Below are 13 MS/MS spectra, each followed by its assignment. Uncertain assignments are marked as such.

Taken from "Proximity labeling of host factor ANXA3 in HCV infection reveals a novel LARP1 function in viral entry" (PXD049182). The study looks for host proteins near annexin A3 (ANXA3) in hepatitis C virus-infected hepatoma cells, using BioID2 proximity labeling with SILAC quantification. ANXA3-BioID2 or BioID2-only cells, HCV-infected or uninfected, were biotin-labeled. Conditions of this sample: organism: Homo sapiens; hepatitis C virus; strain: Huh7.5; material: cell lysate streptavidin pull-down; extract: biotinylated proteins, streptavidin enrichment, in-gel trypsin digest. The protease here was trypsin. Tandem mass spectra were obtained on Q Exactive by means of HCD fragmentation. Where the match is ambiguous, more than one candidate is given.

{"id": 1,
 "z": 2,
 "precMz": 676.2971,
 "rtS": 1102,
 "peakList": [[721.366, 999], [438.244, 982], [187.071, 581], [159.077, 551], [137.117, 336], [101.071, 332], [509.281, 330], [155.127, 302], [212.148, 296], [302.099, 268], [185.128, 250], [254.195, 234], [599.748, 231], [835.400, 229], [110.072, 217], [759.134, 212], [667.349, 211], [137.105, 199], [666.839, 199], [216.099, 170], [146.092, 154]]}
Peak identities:
155.127 → y1
212.148 → y2
438.244 → y4
509.281 → y5
721.366 → y7
835.400 → y8
187.071 → b2
302.099 → b3
137.117 → y1-H2O
159.077 → a2
216.099 → int SQ
101.071 → Imm-Q
Ranked matches:
  DADSQNPDAPEGK(+8) - 99%
Mods: a heavy SILAC label on K13; Molecular formula: C47[13C]6H82N14[15N]2O25; Monoisotopic mass: 1350.5779 Da; Bond coverage: 8 of 12; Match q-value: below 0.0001

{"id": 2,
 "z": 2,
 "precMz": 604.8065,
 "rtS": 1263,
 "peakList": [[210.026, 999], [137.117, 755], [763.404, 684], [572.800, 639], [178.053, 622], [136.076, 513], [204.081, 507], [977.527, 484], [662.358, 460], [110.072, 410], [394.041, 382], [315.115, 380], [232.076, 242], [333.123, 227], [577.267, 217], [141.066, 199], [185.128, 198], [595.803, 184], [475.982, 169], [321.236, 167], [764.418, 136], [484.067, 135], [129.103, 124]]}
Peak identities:
185.128 → y1
321.236 → y2
662.358 → y5
763.404 → y6
977.527 → y8
232.076 → b2
333.123 → b3
315.115 → b3-H2O
204.081 → a2
595.803 → precursor-H2O++
Ranked matches:
  C(cam)ATITPDEK(+8)R(+10) - 99%
Mods: carbamidomethylation on C1, a heavy SILAC label on K9 and a heavy SILAC label on R10; Molecular formula: C36[13C]12H83N9[15N]6O18S; Monoisotopic mass: 1207.5986 Da; Bond coverage: 6 of 9; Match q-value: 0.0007

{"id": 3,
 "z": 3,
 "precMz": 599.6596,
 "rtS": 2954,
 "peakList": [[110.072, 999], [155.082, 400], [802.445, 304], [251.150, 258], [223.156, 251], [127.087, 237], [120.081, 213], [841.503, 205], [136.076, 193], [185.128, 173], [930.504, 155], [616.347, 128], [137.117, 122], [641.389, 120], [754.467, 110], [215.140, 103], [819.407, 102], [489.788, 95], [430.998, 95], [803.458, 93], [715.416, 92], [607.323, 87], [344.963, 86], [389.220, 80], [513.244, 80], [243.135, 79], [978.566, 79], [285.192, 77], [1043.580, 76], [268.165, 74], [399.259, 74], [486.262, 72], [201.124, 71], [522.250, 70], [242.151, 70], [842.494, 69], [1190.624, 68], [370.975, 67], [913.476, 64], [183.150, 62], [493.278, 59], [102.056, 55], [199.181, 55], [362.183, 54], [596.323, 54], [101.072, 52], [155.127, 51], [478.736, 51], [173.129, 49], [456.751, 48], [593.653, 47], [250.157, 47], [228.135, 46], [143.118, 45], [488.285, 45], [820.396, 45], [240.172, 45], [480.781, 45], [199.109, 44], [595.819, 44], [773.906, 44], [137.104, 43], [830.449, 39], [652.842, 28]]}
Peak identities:
185.128 → y1
399.259 → y3
641.389 → y5
754.467 → y6
841.503 → y7
978.566 → y8
489.788 → y8++
1190.624 → y10
595.819 → y10++
652.842 → y11++
773.906 → y13++
830.449 → y14++
251.150 → b2
493.278 → b4
607.323 → b5
819.407 → b7
478.736 → b8++
522.250 → b9++
480.781 → y8-H2O++
362.183 → b3-H2O
513.244 → b9-H2O++
223.156 → a2
593.653 → precursor-H2O+++
173.129 → int SI-CO
201.124 → int SI
215.140 → int TL
228.135 → int IN
243.135 → int LE
102.056 → Imm-E
110.072 → Imm-H
596.323 → y10++ isotope
Ranked matches:
  HLEINPDHSIIETLR(+10) - 99%
Mods: a heavy SILAC label on R15; Molecular formula: C72[13C]6H127N19[15N]4O25; Monoisotopic mass: 1795.9456 Da; Bond coverage: 10 of 14; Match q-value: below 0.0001

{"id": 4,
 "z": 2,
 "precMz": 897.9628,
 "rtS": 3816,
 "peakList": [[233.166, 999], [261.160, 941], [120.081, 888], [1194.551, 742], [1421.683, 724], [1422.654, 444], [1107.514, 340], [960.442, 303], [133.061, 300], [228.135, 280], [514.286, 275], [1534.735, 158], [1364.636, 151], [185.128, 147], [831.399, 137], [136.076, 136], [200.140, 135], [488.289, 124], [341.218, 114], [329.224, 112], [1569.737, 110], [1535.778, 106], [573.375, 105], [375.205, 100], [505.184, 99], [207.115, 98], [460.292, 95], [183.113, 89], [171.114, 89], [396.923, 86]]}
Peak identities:
185.128 → y1
514.286 → y4
831.399 → y7
960.442 → y8
1107.514 → y9
1194.551 → y10
1364.636 → y12
1421.683 → y13
1534.735 → y14
261.160 → b2
488.289 → b5
233.166 → a2
460.292 → a5
171.114 → int IG
228.135 → int IGG
341.218 → int IGGL
375.205 → int FIGG
120.081 → Imm-F
Ranked matches:
  LFIGGLSFETTDESLR(+10) - 99%
Mods: a heavy SILAC label on R16; Molecular formula: C74[13C]6H125N15[15N]4O27; Monoisotopic mass: 1793.9075 Da; Bond coverage: 10 of 15; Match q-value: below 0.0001

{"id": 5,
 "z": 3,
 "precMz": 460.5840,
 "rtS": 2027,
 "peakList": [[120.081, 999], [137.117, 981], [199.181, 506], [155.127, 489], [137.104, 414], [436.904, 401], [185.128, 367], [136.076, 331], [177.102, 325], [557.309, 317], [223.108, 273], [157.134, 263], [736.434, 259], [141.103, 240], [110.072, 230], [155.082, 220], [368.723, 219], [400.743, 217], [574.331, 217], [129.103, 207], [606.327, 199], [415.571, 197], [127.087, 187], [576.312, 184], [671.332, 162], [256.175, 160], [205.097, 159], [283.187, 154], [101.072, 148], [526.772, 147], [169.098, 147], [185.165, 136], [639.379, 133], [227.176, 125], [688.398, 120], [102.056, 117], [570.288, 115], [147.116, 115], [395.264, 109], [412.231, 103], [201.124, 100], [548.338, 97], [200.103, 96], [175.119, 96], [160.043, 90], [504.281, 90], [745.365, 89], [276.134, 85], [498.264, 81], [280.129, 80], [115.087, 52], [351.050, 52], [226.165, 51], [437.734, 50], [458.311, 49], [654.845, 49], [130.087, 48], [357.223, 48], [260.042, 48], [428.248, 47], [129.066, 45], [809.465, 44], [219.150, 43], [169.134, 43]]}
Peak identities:
155.127 → y1
226.165 → y2
283.187 → y3
412.231 → y4
548.338 → y5
504.281 → y9++
606.327 → y11++
436.904 → y12+++
169.098 → b2
137.117 → y1-H2O
574.331 → y11-CH4SO++
141.103 → a2
276.134 → int GFA
101.072 → Imm-Q
102.056 → Imm-E
120.081 → Imm-F
Ranked matches:
  APGFAQM(ox)LK(+8)EGAK(+8) - 95%
Mods: oxidation on M7, a heavy SILAC label on K9 and a heavy SILAC label on K13; Molecular formula: C48[13C]12H98N12[15N]4O18S; Monoisotopic mass: 1378.7250 Da; Bond coverage: 8 of 12; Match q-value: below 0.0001

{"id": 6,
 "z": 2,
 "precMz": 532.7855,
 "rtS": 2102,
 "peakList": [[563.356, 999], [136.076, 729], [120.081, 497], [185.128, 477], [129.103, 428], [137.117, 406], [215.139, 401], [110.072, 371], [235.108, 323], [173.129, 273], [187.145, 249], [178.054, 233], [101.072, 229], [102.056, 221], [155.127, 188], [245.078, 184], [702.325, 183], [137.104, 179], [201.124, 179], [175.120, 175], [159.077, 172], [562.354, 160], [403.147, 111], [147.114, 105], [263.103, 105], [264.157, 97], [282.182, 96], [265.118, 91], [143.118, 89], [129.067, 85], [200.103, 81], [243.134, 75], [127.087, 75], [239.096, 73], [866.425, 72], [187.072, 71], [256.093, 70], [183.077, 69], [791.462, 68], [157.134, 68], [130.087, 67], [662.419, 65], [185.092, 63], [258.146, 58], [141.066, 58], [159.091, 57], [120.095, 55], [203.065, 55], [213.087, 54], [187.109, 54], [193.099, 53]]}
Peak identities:
185.128 → y1
282.182 → y2
563.356 → y5
662.419 → y6
791.462 → y7
159.077 → b2
403.147 → b4
141.066 → b2-H2O
256.093 → b3-H2O
102.056 → Imm-E
Ranked matches:
  ASDEVPLAPR(+10) - 99%
Mods: a heavy SILAC label on R10; Molecular formula: C39[13C]6H75N9[15N]4O16; Monoisotopic mass: 1063.5537 Da; Bond coverage: 6 of 9; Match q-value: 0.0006

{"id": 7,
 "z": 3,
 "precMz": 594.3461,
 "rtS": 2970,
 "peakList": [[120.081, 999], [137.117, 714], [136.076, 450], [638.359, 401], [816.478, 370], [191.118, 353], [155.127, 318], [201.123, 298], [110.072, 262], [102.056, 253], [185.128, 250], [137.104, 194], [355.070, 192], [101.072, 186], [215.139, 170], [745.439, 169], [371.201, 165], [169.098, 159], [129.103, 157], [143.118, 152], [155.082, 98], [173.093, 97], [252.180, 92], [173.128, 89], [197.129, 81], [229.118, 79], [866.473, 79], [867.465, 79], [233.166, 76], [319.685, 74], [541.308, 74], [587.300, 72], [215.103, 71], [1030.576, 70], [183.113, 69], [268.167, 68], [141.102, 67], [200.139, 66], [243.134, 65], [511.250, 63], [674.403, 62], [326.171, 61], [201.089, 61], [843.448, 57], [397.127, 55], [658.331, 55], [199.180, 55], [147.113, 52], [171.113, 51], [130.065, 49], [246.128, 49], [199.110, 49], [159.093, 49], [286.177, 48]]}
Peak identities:
155.127 → y1
371.201 → y3
541.308 → y5
638.359 → y6
319.685 → y6++
866.473 → y8
674.403 → b7
745.439 → b8
816.478 → b9
1030.576 → b11
137.117 → y1-H2O
268.167 → int LPG
326.171 → int DLP
511.250 → int PGAAVD
102.056 → Imm-E
Ranked matches:
  K(+8)GVNLPGAAVDLPAVSEK(+8) - 99%
Mods: a heavy SILAC label on K1 and a heavy SILAC label on K18; Molecular formula: C66[13C]12H133N17[15N]4O25; Monoisotopic mass: 1780.0065 Da; Bond coverage: 9 of 17; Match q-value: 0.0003

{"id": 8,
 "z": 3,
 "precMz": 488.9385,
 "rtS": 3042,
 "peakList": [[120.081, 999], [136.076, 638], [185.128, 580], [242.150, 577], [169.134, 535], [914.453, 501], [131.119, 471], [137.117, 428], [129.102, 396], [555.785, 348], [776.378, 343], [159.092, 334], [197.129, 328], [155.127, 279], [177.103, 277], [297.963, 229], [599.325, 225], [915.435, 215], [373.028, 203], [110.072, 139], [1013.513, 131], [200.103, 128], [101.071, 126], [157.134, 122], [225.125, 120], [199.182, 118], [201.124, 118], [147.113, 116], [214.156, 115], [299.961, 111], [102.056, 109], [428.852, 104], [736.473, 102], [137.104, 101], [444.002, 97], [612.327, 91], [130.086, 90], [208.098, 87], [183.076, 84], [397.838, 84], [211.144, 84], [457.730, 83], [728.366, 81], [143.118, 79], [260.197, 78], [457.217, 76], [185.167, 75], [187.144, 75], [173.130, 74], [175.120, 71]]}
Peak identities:
185.128 → y1
599.325 → y4
728.366 → y5
914.453 → y6
457.730 → y6++
1013.513 → y7
555.785 → y8++
612.327 → y9++
242.150 → b2
225.125 → b2-NH3
214.156 → a2
101.071 → Imm-Q
102.056 → Imm-E
136.076 → Imm-Y
159.092 → Imm-W
Ranked matches:
  LQLPVWEYK(+8)DR(+10) - 99%
Mods: a heavy SILAC label on K9 and a heavy SILAC label on R11; Molecular formula: C56[13C]12H103N11[15N]6O18; Monoisotopic mass: 1463.7892 Da; Bond coverage: 7 of 10; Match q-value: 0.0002

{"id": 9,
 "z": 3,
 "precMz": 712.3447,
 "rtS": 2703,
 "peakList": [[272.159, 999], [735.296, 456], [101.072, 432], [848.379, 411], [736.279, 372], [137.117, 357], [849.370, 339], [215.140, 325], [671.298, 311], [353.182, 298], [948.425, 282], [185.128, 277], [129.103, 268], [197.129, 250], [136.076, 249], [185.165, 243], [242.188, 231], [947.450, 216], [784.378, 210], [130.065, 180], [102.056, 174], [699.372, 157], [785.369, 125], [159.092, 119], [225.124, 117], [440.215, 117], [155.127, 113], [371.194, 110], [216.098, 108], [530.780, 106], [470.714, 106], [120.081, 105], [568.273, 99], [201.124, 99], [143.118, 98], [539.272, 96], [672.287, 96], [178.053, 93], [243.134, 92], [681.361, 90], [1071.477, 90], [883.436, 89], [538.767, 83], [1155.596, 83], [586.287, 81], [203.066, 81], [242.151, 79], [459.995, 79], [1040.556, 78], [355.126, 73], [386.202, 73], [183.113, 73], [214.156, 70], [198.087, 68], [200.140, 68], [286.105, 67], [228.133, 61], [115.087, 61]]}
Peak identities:
185.128 → y1
272.159 → y2
386.202 → y3
735.296 → y6
848.379 → y7
947.450 → y8
243.134 → b2
371.194 → b3
586.287 → b5
699.372 → b6
671.298 → y6-CH4SO
784.378 → y7-CH4SO
225.124 → b2-H2O
353.182 → b3-H2O
440.215 → b4-H2O
568.273 → b5-H2O
681.361 → b6-H2O
102.056 → a1
215.140 → a2
183.113 → int IS-H2O
198.087 → int QS-H2O
201.124 → int IS
203.066 → int SD
214.156 → int LQ-CO
216.098 → int QS
242.151 → int LQ
101.072 → Imm-Q
Ranked matches:
  ELQSQISDTSVVLSM(ox)DNSR(+10) - 99%
Mods: oxidation on M15 and a heavy SILAC label on R19; Molecular formula: C79[13C]6H145N21[15N]4O36S; Monoisotopic mass: 2134.0087 Da; Bond coverage: 10 of 18; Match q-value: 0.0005

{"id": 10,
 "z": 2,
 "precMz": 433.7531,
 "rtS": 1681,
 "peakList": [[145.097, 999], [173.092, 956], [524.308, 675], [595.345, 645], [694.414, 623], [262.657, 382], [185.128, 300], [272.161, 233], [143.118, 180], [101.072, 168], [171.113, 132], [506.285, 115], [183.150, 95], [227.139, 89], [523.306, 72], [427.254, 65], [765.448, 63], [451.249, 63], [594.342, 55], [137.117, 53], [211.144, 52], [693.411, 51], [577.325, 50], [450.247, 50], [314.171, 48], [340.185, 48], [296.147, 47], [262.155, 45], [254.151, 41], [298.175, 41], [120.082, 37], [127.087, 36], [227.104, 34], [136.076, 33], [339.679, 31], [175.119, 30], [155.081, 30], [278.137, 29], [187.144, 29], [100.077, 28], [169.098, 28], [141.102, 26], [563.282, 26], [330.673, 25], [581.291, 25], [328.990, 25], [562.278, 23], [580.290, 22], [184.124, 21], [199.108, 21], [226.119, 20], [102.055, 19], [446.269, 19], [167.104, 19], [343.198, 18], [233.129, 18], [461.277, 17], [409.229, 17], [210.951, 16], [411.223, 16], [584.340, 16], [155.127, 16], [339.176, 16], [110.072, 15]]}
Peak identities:
185.128 → y1
314.171 → y2
427.254 → y3
524.308 → y4
262.657 → y4++
595.345 → y5
298.175 → y5++
694.414 → y6
765.448 → y7
173.092 → b2
272.161 → b3
343.198 → b4
155.081 → b2-H2O
254.151 → b3-H2O
145.097 → a2
141.102 → int AP-CO
143.118 → int AV-CO
169.098 → int AP
171.113 → int AV
183.150 → int PI-CO
211.144 → int PI
340.185 → int PIE
411.223 → int APIE
102.055 → Imm-E
Ranked matches:
  TAVAPIER(+10) - 99%
Mods: a heavy SILAC label on R8; Molecular formula: C31[13C]6H65N7[15N]4O12; Monoisotopic mass: 865.4897 Da; Bond coverage: 7 of 7; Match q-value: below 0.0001

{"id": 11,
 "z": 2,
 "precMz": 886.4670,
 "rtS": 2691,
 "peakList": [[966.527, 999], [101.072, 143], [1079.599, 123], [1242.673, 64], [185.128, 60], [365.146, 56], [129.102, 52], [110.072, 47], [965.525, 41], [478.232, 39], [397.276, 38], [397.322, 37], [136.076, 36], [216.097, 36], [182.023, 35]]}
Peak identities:
185.128 → y1
397.276 → y3
966.527 → y8
1079.599 → y9
1242.673 → y10
216.097 → int SQ
365.146 → int SNY
478.232 → int SNYI
101.072 → Imm-Q
136.076 → Imm-Y
Ranked matches:
  ISQSNYIPTQQDVLR(+10) - 90%
Mods: a heavy SILAC label on R15; Molecular formula: C70[13C]6H124N18[15N]4O26; Monoisotopic mass: 1770.9140 Da; Bond coverage: 5 of 14; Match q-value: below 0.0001

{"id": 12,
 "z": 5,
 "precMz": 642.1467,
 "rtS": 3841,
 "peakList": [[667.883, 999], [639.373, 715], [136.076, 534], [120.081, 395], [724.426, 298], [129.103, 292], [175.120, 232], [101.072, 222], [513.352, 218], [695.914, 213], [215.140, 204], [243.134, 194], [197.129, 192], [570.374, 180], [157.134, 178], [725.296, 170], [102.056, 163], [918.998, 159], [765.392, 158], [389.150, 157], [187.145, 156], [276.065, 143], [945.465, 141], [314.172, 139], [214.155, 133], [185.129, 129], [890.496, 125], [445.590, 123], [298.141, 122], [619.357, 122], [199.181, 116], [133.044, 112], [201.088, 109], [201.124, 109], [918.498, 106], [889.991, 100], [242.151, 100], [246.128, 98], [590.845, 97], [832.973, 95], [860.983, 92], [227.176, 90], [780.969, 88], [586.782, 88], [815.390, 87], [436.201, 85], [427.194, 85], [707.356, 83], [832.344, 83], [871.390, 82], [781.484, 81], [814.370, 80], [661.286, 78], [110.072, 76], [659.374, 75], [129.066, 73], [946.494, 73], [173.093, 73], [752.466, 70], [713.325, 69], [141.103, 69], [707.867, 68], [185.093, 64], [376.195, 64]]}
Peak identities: nothing assigned
Ranked matches: not identified

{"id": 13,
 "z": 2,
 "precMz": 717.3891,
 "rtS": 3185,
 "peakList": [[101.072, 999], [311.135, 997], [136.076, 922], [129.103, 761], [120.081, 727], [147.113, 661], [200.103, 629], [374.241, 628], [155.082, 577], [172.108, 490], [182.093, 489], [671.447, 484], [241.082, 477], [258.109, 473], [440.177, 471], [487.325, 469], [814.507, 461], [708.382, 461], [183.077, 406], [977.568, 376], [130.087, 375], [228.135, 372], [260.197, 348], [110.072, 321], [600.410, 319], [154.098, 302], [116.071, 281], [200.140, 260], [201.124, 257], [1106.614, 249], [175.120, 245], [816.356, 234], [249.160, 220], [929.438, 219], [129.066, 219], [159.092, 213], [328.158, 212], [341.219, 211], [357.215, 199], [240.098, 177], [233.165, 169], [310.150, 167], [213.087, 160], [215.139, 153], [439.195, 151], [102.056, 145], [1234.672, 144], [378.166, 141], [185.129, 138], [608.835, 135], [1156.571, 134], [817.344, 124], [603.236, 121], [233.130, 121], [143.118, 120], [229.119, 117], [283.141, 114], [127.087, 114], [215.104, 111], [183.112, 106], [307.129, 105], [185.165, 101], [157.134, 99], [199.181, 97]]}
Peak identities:
147.113 → y1
260.197 → y2
374.241 → y3
487.325 → y4
600.410 → y5
671.447 → y6
814.507 → y7
977.568 → y8
1106.614 → y9
1234.672 → y10
200.103 → b2
129.103 → y1-H2O
130.087 → y1-NH3
357.215 → y3-NH3
608.835 → y10-H2O++
182.093 → b2-H2O
183.077 → b2-NH3
310.150 → b3-H2O
311.135 → b3-NH3
439.195 → b4-H2O
440.177 → b4-NH3
603.236 → b5-NH3
816.356 → b7-H2O
817.344 → b7-NH3
929.438 → b8-H2O
1156.571 → b10-H2O
101.072 → a1
172.108 → a2
708.382 → precursor-H2O++
157.134 → int AL-CO
185.129 → int AL
200.140 → int LN-CO
215.104 → int E(me)A
228.135 → int LN
240.098 → int QE-H2O
258.109 → int QE
307.129 → int YE(me)
341.219 → int LLN
378.166 → int YE(me)A
102.056 → Imm-E
136.076 → Imm-Y
Ranked matches:
  QAQEYE(me)ALLNIK - 90%
Mods: methylation on E6; Molecular formula: C64H104N16O21; Monoisotopic mass: 1432.7562 Da; Bond coverage: 10 of 11; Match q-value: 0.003